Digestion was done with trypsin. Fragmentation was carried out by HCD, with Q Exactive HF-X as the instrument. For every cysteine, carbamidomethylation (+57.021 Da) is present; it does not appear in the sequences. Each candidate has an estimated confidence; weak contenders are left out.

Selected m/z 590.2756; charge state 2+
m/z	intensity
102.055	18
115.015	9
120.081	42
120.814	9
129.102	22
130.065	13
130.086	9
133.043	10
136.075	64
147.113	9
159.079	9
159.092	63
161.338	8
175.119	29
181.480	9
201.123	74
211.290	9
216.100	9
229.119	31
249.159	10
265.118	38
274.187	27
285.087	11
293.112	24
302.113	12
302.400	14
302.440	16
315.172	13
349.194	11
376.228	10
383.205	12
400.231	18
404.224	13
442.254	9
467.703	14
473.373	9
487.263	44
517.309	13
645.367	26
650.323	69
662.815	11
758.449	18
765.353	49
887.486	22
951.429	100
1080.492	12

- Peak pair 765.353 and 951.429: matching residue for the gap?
  The peaks are 186.076 apart, matching tryptophan (W) with residue mass 186.079.

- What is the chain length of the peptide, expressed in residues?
  9 amino acid residues.

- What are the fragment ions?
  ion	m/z
E immonium	102.06
Y immonium	136.08
W immonium	159.09
y1+	175.12
a2+	201.12
b2+	229.12
int WD	302.11
y3-NH3+	383.21
y3+	400.23
y7-NH3++	467.70
y4+	487.26
y5+	650.32
y6+	765.35
y7+	951.43

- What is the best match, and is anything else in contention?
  {"VEWDYSPQR": 0.99}

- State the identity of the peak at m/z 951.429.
  At m/z 951.429: y7+, corresponding to the last 7 residues (WDYSPQR), charge 1+.